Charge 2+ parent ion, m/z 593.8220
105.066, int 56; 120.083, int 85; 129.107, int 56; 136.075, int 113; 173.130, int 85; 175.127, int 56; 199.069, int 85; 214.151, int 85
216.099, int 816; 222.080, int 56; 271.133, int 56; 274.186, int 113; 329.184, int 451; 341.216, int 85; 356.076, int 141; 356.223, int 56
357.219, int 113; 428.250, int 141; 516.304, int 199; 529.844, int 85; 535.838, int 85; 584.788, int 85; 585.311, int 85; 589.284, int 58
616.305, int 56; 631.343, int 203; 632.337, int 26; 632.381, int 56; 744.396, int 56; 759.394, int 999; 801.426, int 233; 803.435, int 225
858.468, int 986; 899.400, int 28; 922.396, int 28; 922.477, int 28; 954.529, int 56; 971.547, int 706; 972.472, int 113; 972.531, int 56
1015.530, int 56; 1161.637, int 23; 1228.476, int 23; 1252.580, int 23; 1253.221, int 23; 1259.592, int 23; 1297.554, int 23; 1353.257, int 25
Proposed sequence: SQIVQDELVR 99%
Precursor mass error: -5.0 ppm
Matched intensity: 67%
Neutral mass: 1185.629 Da
Order not shown by the fragments: S1-Q2, E7-L8, V9-R10
Explained peaks: 199.069 -> b2-NH3, 216.099 -> b2, 274.186 -> y2, 329.184 -> b3, 341.216 -> internal QIV, 428.250 -> b4, 516.304 -> y4, 585.311 -> p-NH3++, 631.343 -> y5, 759.394 -> y6, 858.468 -> y7, 954.529 -> y8-NH3, 971.547 -> y8

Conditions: The sample was prepared from Actinidia chinensis. Recorded for this sample: material: extracellular vesicles from pollen; treatment: germinated pollen; medium: germination medium (10% sucrose, boric acid, calcium nitrate). The peptides result from digestion with trypsin. Data were collected on TripleTOF 6600.